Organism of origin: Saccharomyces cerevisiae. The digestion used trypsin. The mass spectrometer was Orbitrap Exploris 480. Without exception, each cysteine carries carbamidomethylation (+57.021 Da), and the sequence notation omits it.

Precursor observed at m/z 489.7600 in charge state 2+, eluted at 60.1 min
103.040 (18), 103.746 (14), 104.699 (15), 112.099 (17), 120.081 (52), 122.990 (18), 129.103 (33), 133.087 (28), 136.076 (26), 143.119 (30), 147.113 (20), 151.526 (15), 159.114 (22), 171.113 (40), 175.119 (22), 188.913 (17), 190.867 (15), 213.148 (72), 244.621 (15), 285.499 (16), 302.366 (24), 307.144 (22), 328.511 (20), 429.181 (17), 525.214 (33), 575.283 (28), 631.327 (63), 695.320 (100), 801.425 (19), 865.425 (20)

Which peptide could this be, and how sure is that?
1) LGIGLAM[Oxidation]CK	very high

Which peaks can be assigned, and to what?
- 147.11: y1
- 307.14: y2
- 525.21: y4
- 695.32: y6
- 865.43: y8
- 171.11: b2
- 129.10: y1-H2O
- 631.33: y6-CH4SO
- 801.43: y8-CH4SO
- 143.12: a2

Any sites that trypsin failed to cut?
None.

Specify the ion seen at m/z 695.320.
m/z 695.320 is y6: the last 6 residues (GLAMCK), charge 1+.